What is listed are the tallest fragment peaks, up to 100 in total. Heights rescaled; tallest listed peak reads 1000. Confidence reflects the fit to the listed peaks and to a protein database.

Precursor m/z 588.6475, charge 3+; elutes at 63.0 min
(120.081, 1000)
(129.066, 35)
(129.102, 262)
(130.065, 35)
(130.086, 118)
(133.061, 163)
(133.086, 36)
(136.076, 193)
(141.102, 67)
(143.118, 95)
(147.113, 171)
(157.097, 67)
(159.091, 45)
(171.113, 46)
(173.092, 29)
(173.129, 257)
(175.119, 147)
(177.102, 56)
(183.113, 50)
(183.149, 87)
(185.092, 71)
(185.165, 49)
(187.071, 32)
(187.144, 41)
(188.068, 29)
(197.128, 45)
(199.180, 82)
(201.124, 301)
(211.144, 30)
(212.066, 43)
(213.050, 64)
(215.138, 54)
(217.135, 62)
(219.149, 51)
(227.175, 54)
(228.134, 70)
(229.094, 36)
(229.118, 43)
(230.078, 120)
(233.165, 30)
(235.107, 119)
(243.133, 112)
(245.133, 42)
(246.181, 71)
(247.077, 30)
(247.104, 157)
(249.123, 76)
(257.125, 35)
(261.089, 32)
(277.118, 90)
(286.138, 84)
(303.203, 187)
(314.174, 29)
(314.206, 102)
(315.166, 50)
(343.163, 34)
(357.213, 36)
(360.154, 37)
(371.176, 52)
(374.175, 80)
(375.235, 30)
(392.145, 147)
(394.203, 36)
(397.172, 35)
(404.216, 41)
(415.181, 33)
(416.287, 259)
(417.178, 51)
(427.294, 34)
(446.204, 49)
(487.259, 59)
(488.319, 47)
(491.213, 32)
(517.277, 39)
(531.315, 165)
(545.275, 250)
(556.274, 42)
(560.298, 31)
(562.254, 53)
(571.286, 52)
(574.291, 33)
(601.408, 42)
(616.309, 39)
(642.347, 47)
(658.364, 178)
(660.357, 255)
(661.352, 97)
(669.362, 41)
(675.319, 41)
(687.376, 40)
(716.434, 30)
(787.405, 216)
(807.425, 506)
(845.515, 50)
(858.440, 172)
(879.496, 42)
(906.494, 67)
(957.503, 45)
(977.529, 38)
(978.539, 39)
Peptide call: KADMVIEAVFEDLGVK
Posterior probability: 0.99
PTMs: none
Elemental formula: C79H130N18O25S
Theoretical neutral mass: 1762.9175 Da
Precursor error: +1.8 ppm
Share of listed intensity explained: 61%
Taxon: Mus musculus
Specificity: one end was not made by the enzyme
Order taken from the database: K1-D3
Fragment matches: 120.08 -> imm(F) | 129.10 -> y1-H2O | 130.09 -> y1-NH3 | 143.12 -> int(AV-CO) | 147.11 -> y1 | 157.10 -> int(GV) | 171.11 -> int(AV) | 183.11 -> b2-NH3 | 187.07 -> int(AD) | 201.12 -> int(DL-CO) | 215.14 -> int(IE-CO) | 229.12 -> int(DL) | 243.13 -> int(IE) | 246.18 -> y2 | 247.08 -> int(DM) | 249.12 -> int(FE-CO) | 277.12 -> int(FE) | 286.14 -> int(DLG) | 303.20 -> y3 | 314.17 -> int(IEA) | 315.17 -> b3 | 392.15 -> int(FED) | 394.20 -> b7++ | 404.22 -> y7++ | 415.18 -> int(EDLG) | 416.29 -> y4 | 417.18 -> int(ADMV) | 446.20 -> b4 | 491.21 -> int(VFED) | 517.28 -> a5 | 531.32 -> y5 | 545.28 -> b5 | 642.35 -> y6-H2O | 658.36 -> b6 | 660.36 -> y6 | 787.41 -> b7 | 807.43 -> y7 | 858.44 -> b8 | 906.49 -> y8 | 957.50 -> b9 | 977.53 -> y9 | 978.54 -> y9 isotope

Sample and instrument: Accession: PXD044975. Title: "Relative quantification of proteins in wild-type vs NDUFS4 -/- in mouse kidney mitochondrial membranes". The biological material was derived from Mus musculus. Sample conditions: material: kidney mitochondrial membranes; genotype: wild type; health: healthy; time: age 4-5 weeks. Proteins were proteolysed with trypsin. Spectra were acquired by HCD fragmentation; the instrument was Q Exactive HF.